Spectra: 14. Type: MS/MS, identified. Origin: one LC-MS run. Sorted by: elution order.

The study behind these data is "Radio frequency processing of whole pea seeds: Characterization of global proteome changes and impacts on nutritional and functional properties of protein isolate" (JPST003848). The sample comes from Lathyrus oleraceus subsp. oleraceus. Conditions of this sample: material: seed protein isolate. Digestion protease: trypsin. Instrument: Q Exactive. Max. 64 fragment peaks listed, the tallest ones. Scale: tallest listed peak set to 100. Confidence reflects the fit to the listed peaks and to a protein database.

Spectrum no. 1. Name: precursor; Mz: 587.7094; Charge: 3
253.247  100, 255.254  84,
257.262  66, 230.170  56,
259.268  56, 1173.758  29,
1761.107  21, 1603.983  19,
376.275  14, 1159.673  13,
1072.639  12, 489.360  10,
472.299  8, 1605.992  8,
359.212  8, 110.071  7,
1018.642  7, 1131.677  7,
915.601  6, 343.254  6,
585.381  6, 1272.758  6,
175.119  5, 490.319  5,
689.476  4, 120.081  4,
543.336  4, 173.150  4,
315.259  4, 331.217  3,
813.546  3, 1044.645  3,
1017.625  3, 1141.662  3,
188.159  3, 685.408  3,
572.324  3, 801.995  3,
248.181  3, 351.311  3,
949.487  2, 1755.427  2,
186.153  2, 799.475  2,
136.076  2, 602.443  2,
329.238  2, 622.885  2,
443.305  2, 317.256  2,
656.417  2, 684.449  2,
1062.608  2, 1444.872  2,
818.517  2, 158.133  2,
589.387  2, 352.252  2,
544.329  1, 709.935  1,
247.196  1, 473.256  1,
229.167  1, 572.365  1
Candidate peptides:
1. [TMT6plex]-LK[TMT6plex]NEESILK[TMT6plex]: 90%
Error: +2.7 ppm | Intensity explained: 27% | Backbone bonds with an ion: 6 of 8 | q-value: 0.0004 | Source protein: Glucosidase 2 subunit beta (KIW84_073428, A0A9D4VNM4)
Assigned peaks: {"cleaved tag": 230.170, "a1": 315.259, "b1": 343.254, "y1": 376.275, "b4++": 472.299, "y2": 489.360, "y3": 602.443, "y4": 689.476, "y8++": 709.935, "y5": 818.517, "a5": 1044.645, "b5": 1072.639, "a6": 1131.677, "b6-H2O": 1141.662, "b6": 1159.673, "b7": 1272.758, "prec": 1761.107}

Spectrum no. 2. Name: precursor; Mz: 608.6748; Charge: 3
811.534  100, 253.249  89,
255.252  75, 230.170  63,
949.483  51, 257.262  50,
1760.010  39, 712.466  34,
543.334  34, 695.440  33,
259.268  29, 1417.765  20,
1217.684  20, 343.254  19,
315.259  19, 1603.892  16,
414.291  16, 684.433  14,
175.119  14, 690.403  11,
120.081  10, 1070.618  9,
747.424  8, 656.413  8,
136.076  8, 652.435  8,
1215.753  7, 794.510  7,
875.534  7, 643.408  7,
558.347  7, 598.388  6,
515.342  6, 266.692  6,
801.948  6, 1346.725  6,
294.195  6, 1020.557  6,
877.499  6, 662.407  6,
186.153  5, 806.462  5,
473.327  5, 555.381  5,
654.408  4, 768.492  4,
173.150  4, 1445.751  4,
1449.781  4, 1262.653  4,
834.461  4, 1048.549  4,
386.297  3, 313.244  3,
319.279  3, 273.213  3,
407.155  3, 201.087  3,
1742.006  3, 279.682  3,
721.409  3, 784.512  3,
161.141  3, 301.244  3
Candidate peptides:
1. [TMT6plex]-IAEFGSDVPM[Oxidation]K[TMT6plex]R: 99%
Error: +0.5 ppm | Intensity explained: 50% | Backbone bonds with an ion: 10 of 11 | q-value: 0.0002 | Source protein: NADPH-dependent aldehyde reductase 1 (KIW84_030484, A0A9D4XPH4)
Assigned peaks: {"F immonium": 120.081, "y1": 175.119, "cleaved tag": 230.170, "y2++": 266.692, "a1": 315.259, "b1": 343.254, "a2": 386.297, "internal-FGSD": 407.155, "b2": 414.291, "a3": 515.342, "b3": 543.334, "a4": 662.407, "b4": 690.403, "y4-CH4SO": 712.466, "b5": 747.424, "a6": 806.462, "y5-CH4SO": 811.534, "b6": 834.461, "y5": 875.534, "b7": 949.483, "a8": 1020.557, "b8": 1048.549, "y8-CH4SO": 1070.618, "y9-CH4SO": 1217.684, "y10-CH4SO": 1346.725, "y11-CH4SO": 1417.765}

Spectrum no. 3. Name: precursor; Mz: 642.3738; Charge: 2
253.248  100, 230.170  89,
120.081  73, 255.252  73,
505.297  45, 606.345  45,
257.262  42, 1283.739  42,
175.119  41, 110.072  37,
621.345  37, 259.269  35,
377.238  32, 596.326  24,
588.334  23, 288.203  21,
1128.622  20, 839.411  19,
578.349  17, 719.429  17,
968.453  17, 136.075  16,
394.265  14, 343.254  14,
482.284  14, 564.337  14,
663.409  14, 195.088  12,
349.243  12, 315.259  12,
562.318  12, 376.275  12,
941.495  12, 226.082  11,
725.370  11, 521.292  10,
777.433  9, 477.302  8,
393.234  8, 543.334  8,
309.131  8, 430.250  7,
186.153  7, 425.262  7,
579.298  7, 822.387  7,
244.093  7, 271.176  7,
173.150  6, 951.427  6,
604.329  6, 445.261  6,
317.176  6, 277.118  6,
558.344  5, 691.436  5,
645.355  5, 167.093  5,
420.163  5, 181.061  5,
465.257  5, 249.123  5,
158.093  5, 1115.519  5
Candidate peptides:
1. [TMT6plex]-IYDVGMK[TMT6plex]: 90%
Error: -2.4 ppm | Intensity explained: 22% | Backbone bonds with an ion: 5 of 6 | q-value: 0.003
Assigned peaks: {"Y immonium": 136.075, "cleaved tag": 230.170, "a1": 315.259, "b1": 343.254, "y1": 376.275, "y3": 564.337, "b3": 621.345, "y4": 663.409, "b5": 777.433, "y6": 941.495, "prec": 1283.739}

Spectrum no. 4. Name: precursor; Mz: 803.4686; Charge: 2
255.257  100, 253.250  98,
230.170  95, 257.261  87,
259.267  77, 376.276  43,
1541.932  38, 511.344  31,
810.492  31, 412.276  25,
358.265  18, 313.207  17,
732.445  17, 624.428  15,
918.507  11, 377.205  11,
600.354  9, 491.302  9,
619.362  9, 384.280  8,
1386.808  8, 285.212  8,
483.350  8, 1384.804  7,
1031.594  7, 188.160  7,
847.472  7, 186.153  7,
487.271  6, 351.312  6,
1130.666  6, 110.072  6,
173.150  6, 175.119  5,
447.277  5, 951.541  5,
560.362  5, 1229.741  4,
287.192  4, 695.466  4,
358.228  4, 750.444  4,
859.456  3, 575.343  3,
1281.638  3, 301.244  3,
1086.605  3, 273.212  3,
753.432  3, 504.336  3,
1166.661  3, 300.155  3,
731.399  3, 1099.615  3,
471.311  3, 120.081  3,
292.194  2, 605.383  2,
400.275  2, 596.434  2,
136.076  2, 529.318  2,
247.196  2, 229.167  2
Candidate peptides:
1. [TMT6plex]-M[Oxidation]VVIADIQDK[TMT6plex]: 90%
Error: +0.8 ppm | Intensity explained: 37% | Backbone bonds with an ion: 9 of 9 | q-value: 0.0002
Assigned peaks: {"cleaved tag": 230.170, "y1-H2O": 358.265, "y1": 376.276, "b1": 377.205, "b2-CH4SO": 412.276, "y2": 491.302, "b3-CH4SO": 511.344, "b3": 575.343, "y3": 619.362, "b4-CH4SO": 624.428, "b5-CH4SO": 695.466, "y4": 732.445, "b6-CH4SO": 810.492, "y5": 847.472, "y6": 918.507, "y7": 1031.594, "y8": 1130.666, "b9-CH4SO": 1166.661, "y9": 1229.741}

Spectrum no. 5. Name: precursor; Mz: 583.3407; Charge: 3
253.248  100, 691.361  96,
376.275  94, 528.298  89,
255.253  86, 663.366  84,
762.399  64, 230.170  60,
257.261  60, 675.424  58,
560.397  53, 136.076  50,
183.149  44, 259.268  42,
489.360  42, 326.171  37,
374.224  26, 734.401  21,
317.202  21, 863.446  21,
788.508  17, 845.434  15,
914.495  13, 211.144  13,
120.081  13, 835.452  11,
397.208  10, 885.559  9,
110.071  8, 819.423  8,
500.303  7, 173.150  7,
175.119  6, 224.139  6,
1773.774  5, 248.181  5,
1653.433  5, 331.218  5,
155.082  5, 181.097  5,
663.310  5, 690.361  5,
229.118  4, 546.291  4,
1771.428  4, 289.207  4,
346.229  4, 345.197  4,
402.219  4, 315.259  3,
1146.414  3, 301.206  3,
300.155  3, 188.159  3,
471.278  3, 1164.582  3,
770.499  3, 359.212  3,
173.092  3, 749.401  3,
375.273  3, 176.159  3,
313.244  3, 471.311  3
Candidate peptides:
1. [TMT6plex]-SGPGYATPLDAIK[TMT6plex]: 99%
Error: +4.6 ppm | Intensity explained: 69% | Backbone bonds with an ion: 12 of 12 | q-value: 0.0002 | Source protein: Selenium-binding protein 2 (KIW84_052951, A0A9D5AFY2)
Assigned peaks: {"Y immonium": 136.076, "internal-GP": 155.082, "internal-AT": 173.092, "internal-PL-CO": 183.149, "internal-PL": 211.144, "internal-LD": 229.118, "cleaved tag": 230.170, "a1": 289.207, "internal-LDA": 300.155, "b1": 317.202, "internal-PLD": 326.171, "a2": 346.229, "b2": 374.224, "y1": 376.275, "internal-PLDA": 397.208, "b3": 471.278, "y2": 489.360, "a4": 500.303, "b4": 528.298, "y3": 560.397, "a5": 663.366, "y4": 675.424, "b5": 691.361, "a6": 734.401, "b6": 762.399, "y5-H2O": 770.499, "y5": 788.508, "a7": 835.452, "b7-H2O": 845.434, "b7": 863.446, "y6": 885.559}

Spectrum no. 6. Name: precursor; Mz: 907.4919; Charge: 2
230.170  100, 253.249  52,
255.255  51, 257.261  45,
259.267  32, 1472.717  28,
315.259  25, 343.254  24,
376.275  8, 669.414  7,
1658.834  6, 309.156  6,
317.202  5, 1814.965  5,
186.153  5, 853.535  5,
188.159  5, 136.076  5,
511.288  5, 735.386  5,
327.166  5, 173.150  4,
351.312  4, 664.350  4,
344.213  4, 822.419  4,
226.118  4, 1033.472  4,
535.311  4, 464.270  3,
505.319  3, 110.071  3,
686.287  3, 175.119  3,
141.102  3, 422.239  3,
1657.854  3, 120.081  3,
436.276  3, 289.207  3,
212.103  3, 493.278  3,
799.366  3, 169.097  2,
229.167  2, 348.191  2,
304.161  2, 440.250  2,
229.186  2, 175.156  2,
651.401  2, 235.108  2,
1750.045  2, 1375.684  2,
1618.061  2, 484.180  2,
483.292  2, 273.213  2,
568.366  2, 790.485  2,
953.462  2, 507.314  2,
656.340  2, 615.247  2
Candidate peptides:
1. [TMT6plex]-SFAEASMATALEK[TMT6plex]: 90%
Error: -0.3 ppm | Intensity explained: 28% | Backbone bonds with an ion: 10 of 12 | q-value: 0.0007
Assigned peaks: {"F immonium": 120.081, "cleaved tag": 230.170, "a1": 289.207, "b1": 317.202, "y1": 376.275, "a2": 436.276, "b2": 464.270, "y2": 505.319, "a3": 507.314, "b3": 535.311, "b4": 664.350, "b5": 735.386, "y5": 790.485, "b6": 822.419, "b7": 953.462}

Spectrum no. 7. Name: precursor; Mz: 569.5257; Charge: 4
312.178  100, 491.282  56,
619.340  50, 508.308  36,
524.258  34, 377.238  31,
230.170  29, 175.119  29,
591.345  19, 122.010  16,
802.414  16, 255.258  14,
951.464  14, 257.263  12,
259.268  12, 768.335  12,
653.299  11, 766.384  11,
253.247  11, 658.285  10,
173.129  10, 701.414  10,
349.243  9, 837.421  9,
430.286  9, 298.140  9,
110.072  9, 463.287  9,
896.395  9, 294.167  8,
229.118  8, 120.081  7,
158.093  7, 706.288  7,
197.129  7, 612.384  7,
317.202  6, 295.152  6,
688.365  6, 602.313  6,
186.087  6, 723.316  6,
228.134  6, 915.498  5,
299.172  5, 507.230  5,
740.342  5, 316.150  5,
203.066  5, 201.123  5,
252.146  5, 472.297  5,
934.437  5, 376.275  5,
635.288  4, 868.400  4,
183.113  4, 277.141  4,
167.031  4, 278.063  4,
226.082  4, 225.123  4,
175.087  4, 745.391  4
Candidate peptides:
1. [+229.1629]-FNQC[+45.9877]QLDSINALEPDHR: 90%
Assigned peaks: {"H immonium": 110.072, "F immonium": 120.081, "y1-NH3": 158.093, "internal-SI-CO": 173.129, "y1": 175.119, "internal-SI-H2O": 183.113, "internal-NA": 186.087, "internal-SI": 201.123, "internal-DS": 203.066, "internal-IN": 228.134, "internal-LD": 229.118, "cleaved tag": 230.170, "internal-QC[+45.9877]": 278.063, "y2-H2O": 294.167, "y2-NH3": 295.152, "internal-LDS-H2O": 298.140, "internal-INA": 299.172, "y2": 312.178, "internal-LDS": 316.150, "a1": 349.243, "b1": 377.238, "a2": 463.287, "b2": 491.282, "y4-NH3": 507.230, "y4": 524.258, "a3": 591.345, "b3-NH3": 602.313, "b3": 619.340, "y5-H2O": 635.288, "y5": 653.299, "a4": 740.342, "y6": 766.384, "b4": 768.335, "y7": 837.421, "a5": 868.400, "b5": 896.395, "y8-NH3": 934.437, "y8": 951.464}

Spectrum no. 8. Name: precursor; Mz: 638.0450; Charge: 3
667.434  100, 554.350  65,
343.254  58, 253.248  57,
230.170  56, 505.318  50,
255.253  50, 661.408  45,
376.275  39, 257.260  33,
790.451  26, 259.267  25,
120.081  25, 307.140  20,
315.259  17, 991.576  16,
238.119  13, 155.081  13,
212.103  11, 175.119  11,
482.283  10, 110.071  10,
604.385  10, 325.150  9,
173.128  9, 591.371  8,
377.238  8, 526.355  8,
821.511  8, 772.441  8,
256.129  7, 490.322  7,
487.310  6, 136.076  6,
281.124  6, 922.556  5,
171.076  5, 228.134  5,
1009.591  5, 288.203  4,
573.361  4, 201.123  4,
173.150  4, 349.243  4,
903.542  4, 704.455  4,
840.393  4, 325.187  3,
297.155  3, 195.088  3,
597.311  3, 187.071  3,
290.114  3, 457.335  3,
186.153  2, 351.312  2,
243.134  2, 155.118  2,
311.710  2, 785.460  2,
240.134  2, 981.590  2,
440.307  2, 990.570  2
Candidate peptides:
1. [TMT6plex]-LPNLPGTSIEGVEK[TMT6plex]: 99%
Error: +2.6 ppm | Intensity explained: 64% | Backbone bonds with an ion: 12 of 13 | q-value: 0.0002 | Source protein: transketolase (KIW84_066448, A0A9D4WI64)
Assigned peaks: {"internal-PG": 155.081, "internal-SI-CO": 173.128, "internal-EG": 187.071, "internal-SI": 201.123, "internal-PN": 212.103, "internal-NL": 228.134, "cleaved tag": 230.170, "internal-PGT-H2O": 238.119, "internal-IE": 243.134, "internal-PGT": 256.129, "a1": 315.259, "internal-PNL": 325.187, "b1": 343.254, "y1": 376.275, "b2": 440.307, "y2-H2O": 487.310, "y2": 505.318, "a3": 526.355, "b3": 554.350, "y3": 604.385, "y4": 661.408, "b4": 667.434, "y5-H2O": 772.441, "y5": 790.451, "b6": 821.511, "y6": 903.542, "b7": 922.556, "a8": 981.590, "y7": 990.570, "b8-H2O": 991.576, "b8": 1009.591}

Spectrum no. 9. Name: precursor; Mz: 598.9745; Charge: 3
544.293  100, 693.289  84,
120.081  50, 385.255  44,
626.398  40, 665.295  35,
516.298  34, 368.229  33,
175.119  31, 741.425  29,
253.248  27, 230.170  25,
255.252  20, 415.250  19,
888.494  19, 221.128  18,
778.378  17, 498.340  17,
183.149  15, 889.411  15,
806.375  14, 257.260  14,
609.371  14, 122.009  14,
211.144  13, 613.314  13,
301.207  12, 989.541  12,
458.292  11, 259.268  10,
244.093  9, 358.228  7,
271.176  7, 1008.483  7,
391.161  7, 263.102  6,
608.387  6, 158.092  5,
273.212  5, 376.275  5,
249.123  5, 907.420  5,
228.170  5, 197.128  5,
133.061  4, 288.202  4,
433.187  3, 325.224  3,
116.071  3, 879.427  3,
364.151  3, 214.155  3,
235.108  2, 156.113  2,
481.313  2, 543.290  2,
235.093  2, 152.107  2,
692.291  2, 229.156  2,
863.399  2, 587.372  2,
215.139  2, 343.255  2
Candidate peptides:
1. [+229.1629]-AGGEC[+45.9877]LTFDQLPLR: 90%
Source protein: 60S ribosomal protein L18 (KIW84_064091, A0A9D5AAL6)
Assigned peaks: {"F immonium": 120.081, "y1-NH3": 158.092, "y1": 175.119, "internal-LP-CO": 183.149, "internal-LT-H2O": 197.128, "internal-LP": 211.144, "internal-LT": 215.139, "internal-TF-CO": 221.128, "cleaved tag": 230.170, "internal-FD-CO": 235.108, "internal-DQ": 244.093, "internal-TF": 249.123, "internal-FD": 263.102, "y2-NH3": 271.176, "a1": 273.212, "y2": 288.202, "b1": 301.207, "b2": 358.228, "internal-TFD": 364.151, "y3-NH3": 368.229, "y3": 385.255, "internal-FDQ": 391.161, "b3": 415.250, "y4-NH3": 481.313, "y4": 498.340, "a4": 516.298, "b4": 544.293, "y5-NH3": 609.371, "y5": 626.398, "a5": 665.295, "b5": 693.289, "y6": 741.425, "a6": 778.378, "b6": 806.375, "a7": 879.427, "y7": 888.494, "b7-H2O": 889.411, "b7": 907.420, "y8": 989.541}

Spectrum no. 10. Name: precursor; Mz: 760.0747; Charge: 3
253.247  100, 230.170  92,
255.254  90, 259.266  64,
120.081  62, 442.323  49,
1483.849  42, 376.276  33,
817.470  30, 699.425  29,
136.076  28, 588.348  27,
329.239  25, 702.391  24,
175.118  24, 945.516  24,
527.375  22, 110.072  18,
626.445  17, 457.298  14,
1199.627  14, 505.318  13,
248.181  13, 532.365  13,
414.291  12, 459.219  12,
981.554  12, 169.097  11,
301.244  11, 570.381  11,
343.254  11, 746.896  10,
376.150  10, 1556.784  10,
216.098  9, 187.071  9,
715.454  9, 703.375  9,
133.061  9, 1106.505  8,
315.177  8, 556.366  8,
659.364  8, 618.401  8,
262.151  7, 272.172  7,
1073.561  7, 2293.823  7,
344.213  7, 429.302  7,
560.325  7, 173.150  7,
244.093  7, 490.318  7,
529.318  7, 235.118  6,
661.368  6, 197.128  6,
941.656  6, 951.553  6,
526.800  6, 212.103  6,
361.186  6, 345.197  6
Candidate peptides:
1. [TMT6plex]-VLPYDQLM[Oxidation]QELDVTNVR: 99%
Error: +6.4 ppm | Intensity explained: 27% | Backbone bonds with an ion: 8 of 16 | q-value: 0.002 | Source protein: COP9 signalosome complex subunit 7 (KIW84_033278, A0A9D4XY34)
Assigned peaks: {"Y immonium": 136.076, "y1": 175.118, "cleaved tag": 230.170, "a1": 301.244, "b1": 329.239, "b2": 442.323, "y5": 588.348, "y6": 703.375, "b5": 817.470, "b6": 945.516, "y9": 1073.561}

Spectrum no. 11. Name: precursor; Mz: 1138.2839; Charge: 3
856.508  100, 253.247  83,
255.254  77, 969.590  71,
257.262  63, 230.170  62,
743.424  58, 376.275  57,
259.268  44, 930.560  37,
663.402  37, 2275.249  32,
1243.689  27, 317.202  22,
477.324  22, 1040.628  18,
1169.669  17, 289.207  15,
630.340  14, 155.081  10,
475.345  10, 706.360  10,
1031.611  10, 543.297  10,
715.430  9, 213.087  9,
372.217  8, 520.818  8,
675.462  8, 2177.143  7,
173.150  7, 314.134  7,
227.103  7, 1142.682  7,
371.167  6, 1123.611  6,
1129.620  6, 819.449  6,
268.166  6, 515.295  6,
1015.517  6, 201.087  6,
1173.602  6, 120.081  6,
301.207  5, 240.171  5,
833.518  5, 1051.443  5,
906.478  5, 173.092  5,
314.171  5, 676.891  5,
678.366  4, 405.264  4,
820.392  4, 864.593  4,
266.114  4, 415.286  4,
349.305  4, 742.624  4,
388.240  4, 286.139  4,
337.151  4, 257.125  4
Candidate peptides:
1. [TMT6plex]-ASQGGLLIAEATGVSDTAQGLPDTPGIWTK[TMT6plex]: 99%
Error: +0.2 ppm | Intensity explained: 54% | Backbone bonds with an ion: 14 of 29 | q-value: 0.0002
Assigned peaks: {"internal-PG": 155.081, "internal-AT": 173.092, "internal-AE": 201.087, "internal-PD": 213.087, "cleaved tag": 230.170, "internal-AQG": 257.125, "internal-GLP": 268.166, "b1": 301.207, "internal-PDT": 314.134, "internal-IAE": 314.171, "y1": 376.275, "b2": 388.240, "y2": 477.324, "b5": 630.340, "y3": 663.402, "a6": 715.430, "b6": 743.424, "b7": 856.508, "y15-NH3++": 906.478, "y6": 930.560, "b8": 969.590, "y7": 1031.611, "b9": 1040.628, "b10": 1169.669, "y9": 1243.689}

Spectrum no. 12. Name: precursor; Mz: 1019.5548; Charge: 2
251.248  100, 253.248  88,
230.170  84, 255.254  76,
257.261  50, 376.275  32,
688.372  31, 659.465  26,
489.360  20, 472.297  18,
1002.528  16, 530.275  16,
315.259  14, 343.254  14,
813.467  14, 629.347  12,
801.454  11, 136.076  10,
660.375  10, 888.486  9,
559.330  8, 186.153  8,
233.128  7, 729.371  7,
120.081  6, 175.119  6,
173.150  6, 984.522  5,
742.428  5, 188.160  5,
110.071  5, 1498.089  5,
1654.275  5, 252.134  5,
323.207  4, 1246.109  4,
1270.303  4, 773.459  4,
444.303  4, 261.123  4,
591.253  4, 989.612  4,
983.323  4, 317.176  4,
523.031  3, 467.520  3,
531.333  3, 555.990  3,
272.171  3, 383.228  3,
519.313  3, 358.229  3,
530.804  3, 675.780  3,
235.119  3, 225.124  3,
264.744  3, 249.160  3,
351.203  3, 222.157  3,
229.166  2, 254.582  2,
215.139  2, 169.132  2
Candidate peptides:
1. [+229.1629]-IESELSNIC[+45.9877]DGILK[+229.1629]: 90%
Assigned peaks: {"cleaved tag": 230.170, "a1": 315.259, "b1": 343.254, "y1": 376.275, "a2": 444.303, "b2": 472.297, "y2": 489.360, "a3": 531.333, "b3": 559.330, "y4": 659.465, "a4": 660.375, "b4": 688.372, "a5": 773.459, "b5": 801.454, "b6": 888.486, "b7-H2O": 984.522, "b7": 1002.528}

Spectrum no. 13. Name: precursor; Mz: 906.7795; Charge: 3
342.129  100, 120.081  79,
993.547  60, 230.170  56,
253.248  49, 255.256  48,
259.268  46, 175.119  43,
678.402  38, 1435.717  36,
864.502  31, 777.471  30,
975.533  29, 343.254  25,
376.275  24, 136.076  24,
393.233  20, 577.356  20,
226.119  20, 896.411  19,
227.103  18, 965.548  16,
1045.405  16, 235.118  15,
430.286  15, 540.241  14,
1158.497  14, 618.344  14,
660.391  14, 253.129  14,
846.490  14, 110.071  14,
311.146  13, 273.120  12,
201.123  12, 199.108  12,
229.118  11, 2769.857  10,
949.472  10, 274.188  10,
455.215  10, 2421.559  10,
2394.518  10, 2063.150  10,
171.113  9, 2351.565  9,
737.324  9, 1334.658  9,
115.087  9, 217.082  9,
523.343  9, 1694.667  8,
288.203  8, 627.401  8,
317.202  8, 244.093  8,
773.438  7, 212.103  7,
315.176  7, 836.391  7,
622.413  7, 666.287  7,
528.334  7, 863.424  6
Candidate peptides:
1. [+229.1629]-LSFTVSEPEDLLLC[+45.9877]GAVESYDR: 90%
Source protein: Eukaryotic translation initiation factor 3 subunit D (KIW84_030647, A0A9D4XPX7)
Assigned peaks: {"F immonium": 120.081, "Y immonium": 136.076, "internal-AV": 171.113, "y1": 175.119, "internal-EP-CO": 199.108, "internal-TV": 201.123, "internal-SE": 217.082, "internal-EP": 227.103, "internal-DL": 229.118, "cleaved tag": 230.170, "y2-NH3": 273.120, "internal-PED": 342.129, "b1": 343.254, "b2": 430.286, "internal-PEDL": 455.215, "y4": 540.241, "b3": 577.356, "b4-H2O": 660.391, "b4": 678.402, "b5": 777.471, "b6-H2O": 846.490, "b6": 864.502, "y8": 896.411, "a7": 965.548, "b7-H2O": 975.533, "b7": 993.547, "y9": 1045.405, "y10": 1158.497, "b10": 1334.658}

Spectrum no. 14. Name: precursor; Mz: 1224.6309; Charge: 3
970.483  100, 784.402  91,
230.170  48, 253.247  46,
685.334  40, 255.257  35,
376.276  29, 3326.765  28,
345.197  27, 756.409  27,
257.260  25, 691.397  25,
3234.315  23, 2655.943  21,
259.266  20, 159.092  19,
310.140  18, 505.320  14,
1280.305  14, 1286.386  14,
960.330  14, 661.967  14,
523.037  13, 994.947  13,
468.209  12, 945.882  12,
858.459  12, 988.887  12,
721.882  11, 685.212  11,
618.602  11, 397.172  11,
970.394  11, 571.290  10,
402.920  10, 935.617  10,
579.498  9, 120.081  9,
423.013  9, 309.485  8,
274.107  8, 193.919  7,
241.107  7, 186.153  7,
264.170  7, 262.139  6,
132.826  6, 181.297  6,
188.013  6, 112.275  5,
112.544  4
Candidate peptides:
1. [TMT6plex]-DPENVWPTESALVWGELSQAIISNDWEK[TMT6plex]: 90%
Error: +4.0 ppm | Intensity explained: 45% | Backbone bonds with an ion: 8 of 27 | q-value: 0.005 | Source protein: Uncharacterized protein (KIW84_040507, A0A9D5AQX0)
Assigned peaks: {"W immonium": 159.092, "cleaved tag": 230.170, "b1": 345.197, "y1": 376.276, "y2": 505.320, "b3": 571.290, "b4": 685.334, "y3": 691.397, "a5": 756.409, "b5": 784.402, "b6": 970.483}